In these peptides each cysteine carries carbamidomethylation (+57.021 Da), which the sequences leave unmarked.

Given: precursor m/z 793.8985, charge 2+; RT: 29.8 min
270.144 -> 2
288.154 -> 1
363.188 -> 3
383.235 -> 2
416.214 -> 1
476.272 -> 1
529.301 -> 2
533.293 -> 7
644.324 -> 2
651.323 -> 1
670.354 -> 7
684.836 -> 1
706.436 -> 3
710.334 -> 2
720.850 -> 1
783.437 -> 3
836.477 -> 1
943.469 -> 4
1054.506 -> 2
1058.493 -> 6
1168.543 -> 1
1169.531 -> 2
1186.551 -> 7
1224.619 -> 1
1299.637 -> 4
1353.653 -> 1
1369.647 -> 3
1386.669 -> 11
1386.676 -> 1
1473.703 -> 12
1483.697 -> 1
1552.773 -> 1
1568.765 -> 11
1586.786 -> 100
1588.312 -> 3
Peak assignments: [(270.144, "b(3)-H2O"), (288.154, "b(3)"), (363.188, "y(3)"), (383.235, "b(4)-H2O"), (416.214, "internal-SSLQ"), (476.272, "y(4)"), (529.301, "b(5)"), (533.293, "y(5)"), (644.324, "b(6)"), (670.354, "y(6)"), (684.836, "y(12)-H2O++"), (720.850, "b(13)++"), (783.437, "y(7)"), (943.469, "y(8)"), (1054.506, "b(9)"), (1058.493, "y(9)"), (1168.543, "y(10)-H2O"), (1169.531, "y(10)-NH3"), (1186.551, "y(10)"), (1224.619, "b(11)"), (1299.637, "y(11)"), (1353.653, "b(12)"), (1369.647, "y(12)-NH3"), (1386.669, "y(12)"), (1473.703, "y(13)"), (1586.786, "precursor")]
Ranked matches: {"ISSLQDCLHGIESK": "almost certain, 99%"}
Mods: only the fixed ones
Formula: C66H111N19O24S
Precursor mass error: +3.4 ppm
Bonds covered: 13 of 13
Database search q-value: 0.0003
Source protein: Cleavage and polyadenylation specificity factor subunit 6 (Cpsf6, Q6NVF9)
Position in protein: 470-483
Protein's organism: Mus musculus
Order taken from the database: none

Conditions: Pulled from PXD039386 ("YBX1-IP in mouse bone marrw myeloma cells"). Organism of origin: Mus musculus. Enzyme used for proteolysis: trypsin. Note that the data were acquired on Q Exactive HF with CID fragmentation.